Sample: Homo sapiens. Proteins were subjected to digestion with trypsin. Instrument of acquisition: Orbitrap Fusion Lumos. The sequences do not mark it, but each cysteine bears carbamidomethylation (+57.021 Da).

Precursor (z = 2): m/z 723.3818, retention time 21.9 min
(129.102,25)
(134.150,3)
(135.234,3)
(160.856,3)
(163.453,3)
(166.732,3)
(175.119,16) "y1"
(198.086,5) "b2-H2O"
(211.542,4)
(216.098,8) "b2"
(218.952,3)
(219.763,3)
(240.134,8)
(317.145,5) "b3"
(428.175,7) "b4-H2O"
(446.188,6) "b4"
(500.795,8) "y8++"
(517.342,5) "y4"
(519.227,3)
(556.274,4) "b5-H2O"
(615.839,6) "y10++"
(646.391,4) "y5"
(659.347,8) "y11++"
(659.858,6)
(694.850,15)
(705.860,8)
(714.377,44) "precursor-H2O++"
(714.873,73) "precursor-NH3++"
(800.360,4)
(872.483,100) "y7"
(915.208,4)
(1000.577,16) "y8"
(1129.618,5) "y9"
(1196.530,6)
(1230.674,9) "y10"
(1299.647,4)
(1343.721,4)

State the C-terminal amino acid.
R, arginine.

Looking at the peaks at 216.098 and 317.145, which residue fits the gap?
For a gap of 101.047, the match is threonine (T), with residue mass 101.048.

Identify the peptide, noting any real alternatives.
QSTEKPEETLKR - 0.99

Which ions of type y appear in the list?
y1, y4, y5, y7, y8, y9, y10 and y11.

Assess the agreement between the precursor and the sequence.
A theoretical m/z of 723.3834 puts the error at -2.2 ppm.

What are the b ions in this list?
b2, b3 and b4.

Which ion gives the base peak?
The signal at m/z 872.483 corresponds to y7, namely the last 7 residues (PEETLKR), charge 1+.